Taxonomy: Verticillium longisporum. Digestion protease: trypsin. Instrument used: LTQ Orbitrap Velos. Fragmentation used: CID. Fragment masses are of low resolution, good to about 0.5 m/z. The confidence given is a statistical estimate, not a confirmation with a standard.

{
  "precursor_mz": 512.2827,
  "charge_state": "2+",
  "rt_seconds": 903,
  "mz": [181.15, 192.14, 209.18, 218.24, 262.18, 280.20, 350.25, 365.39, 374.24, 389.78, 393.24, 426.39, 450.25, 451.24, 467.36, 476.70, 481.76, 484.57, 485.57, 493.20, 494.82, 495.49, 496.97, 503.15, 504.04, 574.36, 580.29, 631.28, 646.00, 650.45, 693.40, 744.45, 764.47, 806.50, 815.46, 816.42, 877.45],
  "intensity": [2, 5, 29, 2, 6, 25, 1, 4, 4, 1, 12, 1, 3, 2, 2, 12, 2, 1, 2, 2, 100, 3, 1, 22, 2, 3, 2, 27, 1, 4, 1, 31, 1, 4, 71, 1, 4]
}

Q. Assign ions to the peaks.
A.
mz,ion
181.15,a2
192.14,b2-NH3
209.18,b2
262.18,b3-H2O
280.20,b3
365.39,a4
374.24,y4
393.24,b4
450.25,b5
476.70,y10^2
574.36,y6
631.28,y7
650.45,b7
744.45,y8
806.50,b9
815.46,y9
816.42,y9 13C
877.45,b10

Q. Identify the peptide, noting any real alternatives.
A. AHAIGAEGVAK
ID confidence: very strong, 99%

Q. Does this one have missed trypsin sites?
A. No site was missed.